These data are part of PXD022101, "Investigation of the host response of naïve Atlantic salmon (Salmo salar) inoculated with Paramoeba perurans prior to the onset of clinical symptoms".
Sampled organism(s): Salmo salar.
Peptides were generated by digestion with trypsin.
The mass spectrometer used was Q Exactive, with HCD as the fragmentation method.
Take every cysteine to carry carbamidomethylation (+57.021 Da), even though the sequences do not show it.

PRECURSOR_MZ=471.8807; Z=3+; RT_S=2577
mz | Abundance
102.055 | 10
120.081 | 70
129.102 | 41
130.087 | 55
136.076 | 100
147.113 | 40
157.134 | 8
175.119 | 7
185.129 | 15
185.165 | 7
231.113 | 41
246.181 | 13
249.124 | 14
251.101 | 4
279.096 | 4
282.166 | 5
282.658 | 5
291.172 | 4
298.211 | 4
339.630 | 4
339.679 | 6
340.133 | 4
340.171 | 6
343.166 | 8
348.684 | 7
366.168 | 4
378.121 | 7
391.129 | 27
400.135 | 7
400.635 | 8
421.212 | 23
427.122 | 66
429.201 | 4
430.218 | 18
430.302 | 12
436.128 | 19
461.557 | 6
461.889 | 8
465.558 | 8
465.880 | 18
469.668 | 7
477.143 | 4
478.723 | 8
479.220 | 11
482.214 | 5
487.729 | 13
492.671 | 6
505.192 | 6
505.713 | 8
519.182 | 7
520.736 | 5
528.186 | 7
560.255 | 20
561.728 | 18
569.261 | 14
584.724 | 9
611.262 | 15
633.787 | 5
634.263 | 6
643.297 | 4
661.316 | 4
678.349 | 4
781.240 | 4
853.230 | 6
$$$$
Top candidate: EFYDYDIALVK with a calcium ion in place of two protons (+37.947 Da); the site is not settled - probable, 90%
Protein match: C3/C5 convertase (si:ch1073-280e3.1, A0A1S3NRD5)
Protein positions: 611-621
Species: Salmo salar
Matched peaks: 147.113 (y1), 246.181 (y2), 430.302 (y4), 348.684 (y6²⁺), 430.218 (y7²⁺), 487.729 (y8²⁺), 569.261 (y9²⁺), 129.102 (y1-H2O), 130.087 (y1-NH3), 678.349 (y6-H2O), 339.679 (y6-H2O²⁺), 340.171 (y6-NH3²⁺), 421.212 (y7-H2O²⁺), 478.723 (y8-H2O²⁺), 479.220 (y8-NH3²⁺), 560.255 (y9-H2O²⁺), 633.787 (y10-H2O²⁺), 853.230 (b6-H2O), 102.055 (a1), 249.124 (a2), 465.880 (parent-H2O³⁺), 157.134 (internal IA-CO), 185.129 (internal IA), 251.101 (internal YD-CO), 279.096 (internal YD), 298.211 (internal IAL), 120.081 (immonium F), 136.076 (immonium Y)